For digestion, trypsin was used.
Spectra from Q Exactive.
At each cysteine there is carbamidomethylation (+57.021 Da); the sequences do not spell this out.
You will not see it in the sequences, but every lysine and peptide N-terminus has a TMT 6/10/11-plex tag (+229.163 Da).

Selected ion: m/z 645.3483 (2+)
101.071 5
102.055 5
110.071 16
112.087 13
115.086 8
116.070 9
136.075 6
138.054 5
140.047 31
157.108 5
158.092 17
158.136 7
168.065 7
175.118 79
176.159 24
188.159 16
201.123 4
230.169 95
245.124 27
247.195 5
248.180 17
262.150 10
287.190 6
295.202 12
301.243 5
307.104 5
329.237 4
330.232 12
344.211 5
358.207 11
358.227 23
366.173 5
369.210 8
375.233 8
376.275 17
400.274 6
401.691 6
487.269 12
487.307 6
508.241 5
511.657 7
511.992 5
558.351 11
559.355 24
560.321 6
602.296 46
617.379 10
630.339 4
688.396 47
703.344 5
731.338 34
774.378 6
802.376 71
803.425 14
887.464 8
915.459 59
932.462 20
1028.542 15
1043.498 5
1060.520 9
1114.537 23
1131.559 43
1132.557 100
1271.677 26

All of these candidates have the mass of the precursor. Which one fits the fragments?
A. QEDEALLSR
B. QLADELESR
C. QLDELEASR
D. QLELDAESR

A fits best. Matched b and y ions by option: 14 for A, 5 for B, 5 for C and 5 for D.

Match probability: 0.99
Fragment ions: 230.17 is intact tag | 175.12 is y1 | 802.38 is b5 | 915.46 is b6 | 688.40 is y6 | 602.30 is b3 | 731.34 is b4 | 245.12 is y2-NH3 | 559.36 is y5 | 358.23 is b1 | 932.46 is y8 | 158.09 is y1-NH3 | 1028.54 is b7 | 803.43 is y7 | 112.09 is immonium R-NH3 | 487.27 is b2 | 330.23 is a1 | 358.21 is y3-NH3 | 262.15 is y2 | 887.46 is a6 | 375.23 is y3 | 774.38 is a5 | 101.07 is immonium Q | 703.34 is a4 | 102.06 is immonium E | 157.11 is y1-H2O | 201.12 is int(LS)